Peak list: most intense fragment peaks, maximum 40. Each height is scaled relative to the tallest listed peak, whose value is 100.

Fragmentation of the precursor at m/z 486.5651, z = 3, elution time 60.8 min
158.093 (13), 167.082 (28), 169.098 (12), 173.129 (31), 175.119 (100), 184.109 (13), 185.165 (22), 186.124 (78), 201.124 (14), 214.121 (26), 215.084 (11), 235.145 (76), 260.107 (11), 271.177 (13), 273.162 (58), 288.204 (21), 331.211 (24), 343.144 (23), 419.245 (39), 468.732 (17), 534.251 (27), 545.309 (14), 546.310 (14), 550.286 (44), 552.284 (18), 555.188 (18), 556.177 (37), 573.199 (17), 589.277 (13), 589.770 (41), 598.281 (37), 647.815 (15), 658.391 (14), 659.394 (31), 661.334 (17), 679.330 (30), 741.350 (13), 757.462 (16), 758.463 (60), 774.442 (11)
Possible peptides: {"YVQMFEDVRDR": "99%"}
Error: -2.3 ppm
Cleavages seen: 6 of 10
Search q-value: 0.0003
Precursor neutral mass: 1456.673 Da
Residues the ladder does not order: F5-D7, V8-D10
Peak annotations: 158.093 y1-NH3; 175.119 y1; 235.145 a2; 273.162 y4++; 468.732 y7++; 534.251 y8++; 589.277 y9-H2O++; 589.770 y9-NH3++; 598.281 y9++; 647.815 y10++

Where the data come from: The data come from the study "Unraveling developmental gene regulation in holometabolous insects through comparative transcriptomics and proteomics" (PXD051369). Biological source: Bombyx mori. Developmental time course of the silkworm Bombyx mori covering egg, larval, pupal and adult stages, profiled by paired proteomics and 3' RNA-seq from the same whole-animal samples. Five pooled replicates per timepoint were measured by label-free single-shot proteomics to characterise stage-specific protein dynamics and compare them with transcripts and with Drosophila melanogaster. Sample conditions: material: whole animal; time: pupa, day 3 post-pupation; stage: pupa. For digestion, trypsin was used. Instrument: Orbitrap Exploris 480, HCD.